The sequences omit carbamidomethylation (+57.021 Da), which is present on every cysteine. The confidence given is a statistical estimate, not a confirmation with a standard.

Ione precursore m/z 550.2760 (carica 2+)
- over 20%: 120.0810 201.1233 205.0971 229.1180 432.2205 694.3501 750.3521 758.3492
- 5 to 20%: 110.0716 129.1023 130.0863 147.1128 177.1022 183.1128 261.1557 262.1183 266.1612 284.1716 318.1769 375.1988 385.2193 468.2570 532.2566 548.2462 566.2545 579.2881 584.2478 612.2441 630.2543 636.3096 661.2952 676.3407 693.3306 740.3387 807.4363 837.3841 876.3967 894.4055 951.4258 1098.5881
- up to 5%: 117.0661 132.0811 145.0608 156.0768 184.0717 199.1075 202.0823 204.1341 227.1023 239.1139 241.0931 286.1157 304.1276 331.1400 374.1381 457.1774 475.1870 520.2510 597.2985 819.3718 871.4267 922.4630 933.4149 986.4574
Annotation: 147.1128 y1 +K, 284.1716 y2 +H, 385.2193 y3 +T, 532.2566 y4 +M(+15.99), 661.2952 y5 +E, 758.3492 y6 +P, 871.4267 y7 +I, 986.4574 y8 +D, 229.1180 b2 +LD, 129.1023 y1-H2O, 130.0863 y1-NH3, 266.1612 y2-H2O, 468.2570 y4-CH4SO, 597.2985 y5-CH4SO, 694.3501 y6-CH4SO, 740.3387 y6-H2O, 807.4363 y7-CH4SO, 922.4630 y8-CH4SO, 201.1233 a2, 374.1381 PEM(+15.99) internal, 475.1870 PEM(+15.99)T internal, 612.2441 PEM(+15.99)TH internal, 110.0716 immonium H
What it could be:
  LDIPEM(+15.99)THK [0.99]
Mods: oxidation on M6 | Theoretical neutral mass: 1098.5379 Da | Precursor error: -0.5 ppm | Explained intensity: 43% | Bonds covered: 8 of 8 | Stretches of unproven order: none

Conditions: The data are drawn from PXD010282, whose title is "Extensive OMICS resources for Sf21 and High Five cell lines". Species listed for the study: Spodoptera frugiperda and Trichoplusia ni. Conditions of this sample: strain: Sf21; material: cells; extract: tryptic peptides, high pH reversed-phase prefractionated; method: MaxQuant Andromeda peak list, HCD FTMS. The enzyme used for digestion was trypsin. Fragment m/z values are singly charged equivalents where a charge could be assigned, and as recorded otherwise.